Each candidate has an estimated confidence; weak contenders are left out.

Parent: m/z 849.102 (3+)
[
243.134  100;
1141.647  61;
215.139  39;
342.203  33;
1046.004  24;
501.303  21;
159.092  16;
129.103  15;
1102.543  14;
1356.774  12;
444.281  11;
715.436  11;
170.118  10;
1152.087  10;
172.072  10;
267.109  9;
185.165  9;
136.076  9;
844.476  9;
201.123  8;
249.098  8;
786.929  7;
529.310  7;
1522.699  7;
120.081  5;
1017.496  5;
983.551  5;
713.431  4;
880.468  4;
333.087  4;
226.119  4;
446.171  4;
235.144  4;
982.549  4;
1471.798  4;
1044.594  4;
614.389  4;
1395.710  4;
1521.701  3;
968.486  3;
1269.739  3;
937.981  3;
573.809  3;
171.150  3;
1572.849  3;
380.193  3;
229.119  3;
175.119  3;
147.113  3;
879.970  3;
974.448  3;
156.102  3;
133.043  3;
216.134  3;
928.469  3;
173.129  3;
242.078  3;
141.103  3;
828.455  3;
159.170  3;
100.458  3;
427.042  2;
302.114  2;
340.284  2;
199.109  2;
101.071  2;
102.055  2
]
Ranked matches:
1) LEVLGC(cam)DWTDSKPTVETLGPTVK: 99%
Chemical formula: C112H181N27O38S
Calculated mass: 2544.2782 Da
Share of listed intensity explained: 75%
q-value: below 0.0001
Protein: Neuropilin-2 (Nrp2, O35375)
Measured neutral mass: 2544.284 Da
Assignments: 147.113 y1, 444.281 y4, 501.303 y5, 614.389 y6, 715.436 y7, 844.476 y8, 1044.594 y10, 1141.647 y11, 1269.739 y12, 1356.774 y13, 1471.798 y14, 1572.849 y15, 786.929 y15++, 879.970 y16++, 1017.496 y18++, 1046.004 y19++, 1102.543 y20++, 1152.087 y21++, 243.134 b2, 342.203 b3, 129.103 y1-H2O, 928.469 y17-H2O++, 215.139 a2, 173.129 internal TV-CO, 199.109 internal PT, 201.123 internal TV, 216.134 internal SK, 229.119 internal EV, 302.114 internal DW, 333.087 internal GC(cam)D, 446.171 internal LGC(cam)D, 102.055 immonium E, 133.043 immonium C(cam), 159.092 immonium W, 880.468 y16++ iso1

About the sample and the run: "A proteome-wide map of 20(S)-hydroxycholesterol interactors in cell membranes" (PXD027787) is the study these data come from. Sample: Mus musculus. A biotinylated, photoreactive chemoproteomics probe mimicking the osteogenic oxysterol 20(S)-hydroxycholesterol was used to map its protein interactors in membranes of living mouse fibroblasts. Probe pulldowns with competition by 20(S)-hydroxycholesterol and related sterols were quantified by TMT multiplexing or label-free analysis. Biotinylated probe pulldowns from NIH3T3 cell lysates; on-bead reduction, alkylation and trypsin digestion; C18 stage-tip desalting; TMT6/TMT10 labelling or label-free; Orbitrap Eclipse with real-time search and Q Exactive HF. The sample: strain: NIH3T3; material: cell lysate; extract: biotinylated 20(S)-hydroxycholesterol probe pulldown. Cleavage enzyme: trypsin. The experiment used HCD for fragmentation.